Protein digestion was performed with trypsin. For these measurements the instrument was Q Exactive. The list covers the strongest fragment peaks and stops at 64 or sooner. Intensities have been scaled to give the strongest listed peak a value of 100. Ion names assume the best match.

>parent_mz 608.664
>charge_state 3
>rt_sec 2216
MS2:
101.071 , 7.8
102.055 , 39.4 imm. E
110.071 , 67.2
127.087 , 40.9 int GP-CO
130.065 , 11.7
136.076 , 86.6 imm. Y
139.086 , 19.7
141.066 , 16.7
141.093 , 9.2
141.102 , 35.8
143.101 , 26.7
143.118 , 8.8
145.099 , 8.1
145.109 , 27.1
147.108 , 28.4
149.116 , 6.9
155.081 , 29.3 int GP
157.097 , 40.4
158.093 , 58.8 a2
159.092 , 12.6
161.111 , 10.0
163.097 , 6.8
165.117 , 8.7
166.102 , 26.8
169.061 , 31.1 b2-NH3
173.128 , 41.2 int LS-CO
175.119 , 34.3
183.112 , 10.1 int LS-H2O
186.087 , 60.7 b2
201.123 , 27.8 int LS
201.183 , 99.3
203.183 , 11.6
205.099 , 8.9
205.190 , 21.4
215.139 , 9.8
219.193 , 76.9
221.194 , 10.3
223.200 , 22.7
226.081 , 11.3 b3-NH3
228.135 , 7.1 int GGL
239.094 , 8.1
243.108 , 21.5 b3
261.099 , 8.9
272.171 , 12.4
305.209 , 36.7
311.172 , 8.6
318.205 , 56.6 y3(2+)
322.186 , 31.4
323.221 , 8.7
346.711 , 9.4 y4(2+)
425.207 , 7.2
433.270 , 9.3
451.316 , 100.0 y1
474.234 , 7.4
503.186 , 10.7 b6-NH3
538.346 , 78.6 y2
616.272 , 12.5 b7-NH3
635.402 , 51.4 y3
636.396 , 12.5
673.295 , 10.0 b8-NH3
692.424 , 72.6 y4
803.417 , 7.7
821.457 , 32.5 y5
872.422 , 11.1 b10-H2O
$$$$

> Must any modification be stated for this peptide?
Yes, the peptide bears an iTRAQ 8-plex tag on K16.

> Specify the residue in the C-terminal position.
Lysine (K)

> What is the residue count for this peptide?
The peptide has 16 residues.

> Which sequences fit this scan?
1. NAGYGGLGLSIEGPSK[iTRAQ8plex] [near certain, 99%]

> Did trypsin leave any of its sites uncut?
Zero.

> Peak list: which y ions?
y1, y2, y3, y4 and y5.

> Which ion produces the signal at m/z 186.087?
That peak, m/z 186.087, is b2: the first 2 residues (NA), charge 1+.

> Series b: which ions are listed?
b2 and b3.